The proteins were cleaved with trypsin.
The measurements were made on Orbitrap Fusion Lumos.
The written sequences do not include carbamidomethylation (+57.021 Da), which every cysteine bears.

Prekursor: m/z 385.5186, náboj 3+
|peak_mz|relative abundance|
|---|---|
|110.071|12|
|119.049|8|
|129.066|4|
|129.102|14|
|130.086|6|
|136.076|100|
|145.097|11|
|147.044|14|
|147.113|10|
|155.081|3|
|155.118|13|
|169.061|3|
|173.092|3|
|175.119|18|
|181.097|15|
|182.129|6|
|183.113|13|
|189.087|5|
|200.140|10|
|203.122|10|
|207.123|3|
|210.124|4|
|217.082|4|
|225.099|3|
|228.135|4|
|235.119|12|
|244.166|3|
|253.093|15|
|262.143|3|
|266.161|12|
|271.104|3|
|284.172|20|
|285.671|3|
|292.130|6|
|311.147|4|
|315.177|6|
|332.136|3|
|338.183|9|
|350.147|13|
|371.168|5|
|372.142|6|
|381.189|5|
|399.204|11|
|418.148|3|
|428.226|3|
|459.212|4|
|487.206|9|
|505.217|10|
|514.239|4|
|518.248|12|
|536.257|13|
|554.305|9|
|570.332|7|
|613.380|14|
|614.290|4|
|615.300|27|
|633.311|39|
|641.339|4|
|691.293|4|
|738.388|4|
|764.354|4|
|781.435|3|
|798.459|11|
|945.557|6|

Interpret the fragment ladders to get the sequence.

The precursor, m/z 385.5186 with charge state 3+, has neutral mass 1153.534 Da.

y series (read from the C-terminus; start 19.018, water plus a proton):
y1 147.113: +128.095 = K
y2 284.172: +137.059 = H
y3 399.204: +115.032 = D
y4 536.257: +137.053 = H
y5 633.311: +97.054 = P
y6 764.354: +131.043 = M
MH+ exceeds the last y ion by 390.19, corresponding to residues left unassigned

These singly charged ions give only part of the sequence: [gap 390.19]MPHDHK.

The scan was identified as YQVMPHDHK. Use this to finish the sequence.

YQV weighs 390.190, for the gap of 390.19.
The whole peptide comes to 1153.534 Da, against 1153.534 measured.

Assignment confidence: near certain
Fragment ions:
m/z 147.113: y1
m/z 284.172: y2
m/z 399.204: y3
m/z 536.257: y4
m/z 633.311: y5
m/z 764.354: y6
m/z 292.130: b2
m/z 129.102: y1-H2O
m/z 130.086: y1-NH3
m/z 266.161: y2-H2O
m/z 381.189: y3-H2O
m/z 518.248: y4-H2O
m/z 615.300: y5-H2O
m/z 505.217: b4-NH3
m/z 200.140: int(QV-CO)
m/z 207.123: int(PH-CO)
m/z 225.099: int(HD-CO)
m/z 228.135: int(QV)
m/z 235.119: int(PH)
m/z 253.093: int(HD)
m/z 350.147: int(PHD)
m/z 487.206: int(PHDH)
m/z 110.071: Imm-H
m/z 136.076: Imm-Y